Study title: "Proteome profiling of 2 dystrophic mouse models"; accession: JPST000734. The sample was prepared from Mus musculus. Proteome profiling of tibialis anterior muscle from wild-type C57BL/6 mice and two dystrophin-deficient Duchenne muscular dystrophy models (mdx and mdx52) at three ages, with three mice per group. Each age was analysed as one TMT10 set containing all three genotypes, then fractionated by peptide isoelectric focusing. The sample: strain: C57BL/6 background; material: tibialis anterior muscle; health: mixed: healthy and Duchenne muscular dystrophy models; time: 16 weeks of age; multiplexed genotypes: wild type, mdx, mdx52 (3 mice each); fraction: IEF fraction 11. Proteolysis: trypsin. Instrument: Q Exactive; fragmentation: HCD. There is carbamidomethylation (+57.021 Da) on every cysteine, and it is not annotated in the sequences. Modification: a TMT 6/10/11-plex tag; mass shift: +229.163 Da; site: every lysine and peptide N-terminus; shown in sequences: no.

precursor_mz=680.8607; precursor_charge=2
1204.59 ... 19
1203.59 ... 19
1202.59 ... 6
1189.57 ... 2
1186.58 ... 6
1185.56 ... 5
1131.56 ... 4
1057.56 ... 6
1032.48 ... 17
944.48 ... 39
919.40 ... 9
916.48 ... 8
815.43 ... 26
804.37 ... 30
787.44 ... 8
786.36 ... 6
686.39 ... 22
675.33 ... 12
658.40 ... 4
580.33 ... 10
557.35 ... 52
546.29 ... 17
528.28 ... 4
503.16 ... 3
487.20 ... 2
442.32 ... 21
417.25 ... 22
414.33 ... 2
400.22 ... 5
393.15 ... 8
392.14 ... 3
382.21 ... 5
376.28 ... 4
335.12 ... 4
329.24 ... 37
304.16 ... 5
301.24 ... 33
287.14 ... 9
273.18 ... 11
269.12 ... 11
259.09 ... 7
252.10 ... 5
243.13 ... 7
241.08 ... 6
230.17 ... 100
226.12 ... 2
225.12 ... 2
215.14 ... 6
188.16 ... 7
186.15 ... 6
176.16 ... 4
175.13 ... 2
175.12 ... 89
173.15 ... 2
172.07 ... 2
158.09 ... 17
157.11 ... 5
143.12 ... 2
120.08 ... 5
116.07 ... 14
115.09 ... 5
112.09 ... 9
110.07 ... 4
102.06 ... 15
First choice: VLDEEELER
Match probability: 99%
Modifications: only the fixed ones; Elemental formula: C55[13C]4H98N13[15N]O22; Error: -1.2 ppm; Explained intensity: 79%; Cleavages seen: 8 of 8; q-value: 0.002; From protein: Myomesin 2 (Myom2, Q14BI5); Location: 995-1003
Peaks accounted for: 102.06 [imm. E] | 112.09 [imm. R-NH3] | 157.11 [y1-H2O] | 158.09 [y1-NH3] | 175.12 [y1] | 215.14 [internal EL-CO] | 225.12 [internal EL-H2O] | 230.17 [cleaved tag] | 241.08 [internal EE-H2O] | 243.13 [internal EL] | 259.09 [internal EE] | 287.14 [y2-NH3] | 301.24 [a1] | 304.16 [y2] | 329.24 [b1] | 400.22 [y3-NH3] | 414.33 [a2] | 417.25 [y3] | 442.32 [b2] | 487.20 [internal LDEE] | 503.16 [internal DEEE] | 528.28 [y4-H2O] | 546.29 [y4] | 557.35 [b3] | 658.40 [a4] | 675.33 [y5] | 686.39 [b4] | 786.36 [y6-H2O] | 787.44 [a5] | 804.37 [y6] | 815.43 [b5] | 916.48 [a6] | 919.40 [y7] | 944.48 [b6] | 1032.48 [y8] | 1057.56 [b7]